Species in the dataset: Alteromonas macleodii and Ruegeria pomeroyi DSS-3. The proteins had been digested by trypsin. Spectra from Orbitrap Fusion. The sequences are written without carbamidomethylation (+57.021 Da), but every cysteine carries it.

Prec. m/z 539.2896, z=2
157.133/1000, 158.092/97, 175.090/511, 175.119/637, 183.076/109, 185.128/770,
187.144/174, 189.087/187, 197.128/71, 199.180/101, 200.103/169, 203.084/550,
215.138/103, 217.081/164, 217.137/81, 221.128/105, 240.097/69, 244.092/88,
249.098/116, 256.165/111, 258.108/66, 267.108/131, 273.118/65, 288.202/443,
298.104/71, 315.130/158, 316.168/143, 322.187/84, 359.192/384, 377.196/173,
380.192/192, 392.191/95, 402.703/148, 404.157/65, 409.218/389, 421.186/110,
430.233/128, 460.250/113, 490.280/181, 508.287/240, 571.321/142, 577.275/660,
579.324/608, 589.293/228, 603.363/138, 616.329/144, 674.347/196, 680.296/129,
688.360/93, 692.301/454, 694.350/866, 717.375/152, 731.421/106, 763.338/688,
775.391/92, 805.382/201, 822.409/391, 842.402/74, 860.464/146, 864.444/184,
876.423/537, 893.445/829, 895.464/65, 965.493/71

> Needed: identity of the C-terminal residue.
Arginine, written R.

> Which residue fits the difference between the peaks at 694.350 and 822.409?
Taking the difference yields 128.059, in agreement with glutamine (Q), residue mass 128.059.

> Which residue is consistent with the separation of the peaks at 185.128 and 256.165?
The match is alanine (A): gap 71.037, residue mass 71.037.

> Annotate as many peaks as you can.
157.133 a2 | 158.092 y1-NH3 | 175.119 y1 | 185.128 b2 | 200.103 internal-AQ | 244.092 internal-QD | 256.165 b3 | 315.130 internal-AQD | 322.187 y2 | 392.191 y3-NH3 | 402.703 y7-H2O++ | 409.218 y3 | 490.280 y4-H2O | 508.287 y4 | 579.324 y5 | 694.350 y6 | 805.382 y7-NH3 | 822.409 y7 | 876.423 y8-NH3 | 893.445 y8

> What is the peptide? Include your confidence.
#1 ALAQDAVSFR: secure
Likely interfering peptide: EHIDANYSVEGDLR, 3+, precursor 539.92. Ions: 267.108 b2 | 288.202 y2 | 380.192 b3 | 460.250 y4 | 589.293 y5 | 680.296 b6 | 688.360 y6 | 775.391 y7